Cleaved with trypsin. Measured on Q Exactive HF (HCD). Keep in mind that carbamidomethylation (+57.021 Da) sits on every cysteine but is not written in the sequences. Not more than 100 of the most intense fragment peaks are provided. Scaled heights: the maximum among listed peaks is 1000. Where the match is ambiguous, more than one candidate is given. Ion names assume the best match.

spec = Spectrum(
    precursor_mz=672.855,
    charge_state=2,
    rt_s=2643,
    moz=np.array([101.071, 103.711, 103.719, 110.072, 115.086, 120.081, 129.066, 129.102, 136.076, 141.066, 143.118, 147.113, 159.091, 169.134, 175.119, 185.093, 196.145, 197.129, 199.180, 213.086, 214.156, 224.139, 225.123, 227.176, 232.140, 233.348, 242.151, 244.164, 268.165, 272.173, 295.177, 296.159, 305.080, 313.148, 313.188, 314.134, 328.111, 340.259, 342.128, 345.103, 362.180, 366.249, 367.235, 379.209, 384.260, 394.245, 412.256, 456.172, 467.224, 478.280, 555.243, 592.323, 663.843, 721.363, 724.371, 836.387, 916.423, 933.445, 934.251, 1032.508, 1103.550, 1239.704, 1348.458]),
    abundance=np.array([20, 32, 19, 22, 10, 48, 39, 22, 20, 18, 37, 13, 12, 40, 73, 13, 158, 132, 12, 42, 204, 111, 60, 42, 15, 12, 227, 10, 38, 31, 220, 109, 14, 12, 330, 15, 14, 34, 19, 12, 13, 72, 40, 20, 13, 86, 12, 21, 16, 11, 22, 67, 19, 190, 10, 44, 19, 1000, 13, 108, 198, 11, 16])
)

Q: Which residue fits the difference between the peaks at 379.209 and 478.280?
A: A difference of 99.071 is observed; it matches valine (V), residue mass 99.068.

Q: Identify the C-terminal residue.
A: It is arginine (R).

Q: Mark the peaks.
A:
175.119 y1 +R
232.140 y2 +G
379.209 y3 +F
478.280 y4 +V
592.323 y5 +N
721.363 y6 +E
836.387 y7 +D
933.445 y8 +P
467.224 y8^2
1032.508 y9 +V
1103.550 y10 +A
242.151 b2 +QL
313.188 b3 +A
412.256 b4 +V
362.180 y3-NH3
916.423 y8-NH3
224.139 b2-H2O
225.123 b2-NH3
295.177 b3-H2O
296.159 b3-NH3
394.245 b4-H2O
101.071 a1
214.156 a2
384.260 a4
663.843 precursor-H2O^2
169.134 internal VP-CO
185.093 internal PD-CO
197.129 internal VP
213.086 internal PD
268.165 internal AVP
342.128 internal PDE
456.172 internal PDEN
555.243 internal PDENV
120.081 Imm-F

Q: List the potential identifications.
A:
  QLAVPDENVFGR | 0.90

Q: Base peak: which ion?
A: The ion at m/z 933.445 is y8, corresponding to the last 8 residues (PDENVFGR), charge 1+.

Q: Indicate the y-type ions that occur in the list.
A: y1, y2, y3, y4, y5, y6, y7, y8, y9 and y10.

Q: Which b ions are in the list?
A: b2, b3 and b4.

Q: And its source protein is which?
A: Uncharacterized protein (SMACR_06622, A0A8S8ZM73), residues 123 to 134.